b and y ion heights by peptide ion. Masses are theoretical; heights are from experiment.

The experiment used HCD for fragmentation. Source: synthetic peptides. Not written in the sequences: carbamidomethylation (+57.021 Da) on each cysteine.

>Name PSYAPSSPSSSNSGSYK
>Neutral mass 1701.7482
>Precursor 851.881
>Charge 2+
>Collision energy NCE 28
No. m/z intensidad asignación
1 147.113 18 y1
2 185.092 173 b2
3 310.176 21 y2
4 348.155 477 b3
5 397.208 8 y3
6 419.193 600 b4
7 454.230 21 y4
8 507.230 14 y10(2+)
9 516.245 44 b5
10 541.262 23 y5
11 550.746 17 y11(2+)
12 603.277 31 b6
13 642.789 281 y13(2+)
14 655.305 34 y6
15 678.307 105 y14(2+)
16 690.309 72 b7
17 742.337 30 y7
18 759.839 24 y15(2+)
19 787.362 6 b8
20 803.355 8 y16(2+)
21 829.369 28 y8
22 874.394 6 b9
23 916.401 16 y9
24 1013.453 314 y10
25 1100.485 92 y11
26 1187.517 82 y12
27 1249.533 11 b13
28 1284.570 999 y13
29 1355.607 126 y14
30 1518.671 34 y15
31 1605.703 21 y16
END

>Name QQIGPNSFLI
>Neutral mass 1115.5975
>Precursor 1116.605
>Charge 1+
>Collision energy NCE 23
No. m/z intensidad asignación
1 370.208 56 b3
2 638.326 89 b6
3 690.382 403 y6
4 725.358 98 b7
5 747.404 999 y7
6 860.488 614 y8
7 872.426 360 b8
8 985.510 532 b9
END

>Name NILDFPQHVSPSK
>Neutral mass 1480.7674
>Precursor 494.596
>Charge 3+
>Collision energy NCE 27
No. m/z intensidad asignación
1 147.113 48 y1
2 228.134 291 b2
3 234.145 22 y2
4 327.682 17 y6(2+)
5 331.198 121 y3
6 341.218 38 b3
7 391.711 13 y7(2+)
8 418.230 133 y4
9 440.238 488 y8(2+)
10 456.245 9 b4
11 483.246 179 b8(2+)
12 513.772 556 y9(2+)
13 517.298 56 y5
14 571.285 316 y10(2+)
15 603.314 4 b5
16 627.828 999 y11(2+)
17 654.357 73 y6
18 668.338 2 b12(2+)
19 684.370 20 y12(2+)
20 782.416 25 y7
21 879.468 201 y8
22 1026.537 27 y9
23 1141.564 15 y10
END

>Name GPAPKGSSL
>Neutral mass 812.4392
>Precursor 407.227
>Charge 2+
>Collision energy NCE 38
No. m/z intensidad asignación
1 132.102 242 y1
2 155.081 999 b2
3 219.134 117 y2
4 226.119 102 b3
5 491.282 203 y5
6 588.335 461 y6
7 659.372 188 y7
END

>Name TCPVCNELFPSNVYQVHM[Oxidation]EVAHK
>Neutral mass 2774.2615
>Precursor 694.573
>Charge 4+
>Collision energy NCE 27
No. m/z intensidad asignación
1 147.113 22 y1
2 262.086 136 b2
3 284.172 41 y2
4 355.209 25 y3
5 434.211 7 y7(2+)
6 454.277 15 y4
7 458.207 78 b4
8 547.774 5 y9(2+)
9 552.272 440 y14(3+)
10 583.320 13 y5
11 601.294 120 y15(3+)
12 618.237 60 b5
13 629.306 46 y10(2+)
14 678.840 27 y11(2+)
15 730.355 24 y6
16 732.280 49 b6
17 735.862 61 y12(2+)
18 773.361 7 y19(3+)
19 779.378 86 y13(2+)
20 827.904 999 y14(2+)
21 838.735 45 y21(3+)
22 861.323 302 b7
23 867.414 52 y7
24 901.438 269 y15(2+)
25 957.980 44 y16(2+)
26 966.483 24 y8
27 974.407 144 b8
28 1094.541 15 y9
29 1121.475 27 b9
30 1257.599 29 y21(2+)
31 1257.604 29 y10
END

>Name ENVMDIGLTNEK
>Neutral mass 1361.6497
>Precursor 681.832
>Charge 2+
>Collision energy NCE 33
No. m/z intensidad asignación
1 147.113 107 y1
2 244.093 999 b2
3 276.155 74 y2
4 343.161 353 b3
5 387.721 7 y7(2+)
6 390.198 242 y3
7 445.235 55 y8(2+)
8 491.246 390 y4
9 589.229 32 b5
10 604.330 122 y5
11 661.352 895 y6
12 702.313 15 b6
13 774.436 405 y7
14 889.463 624 y8
15 973.466 6 b9
16 1020.503 605 y9
17 1119.571 167 y10
END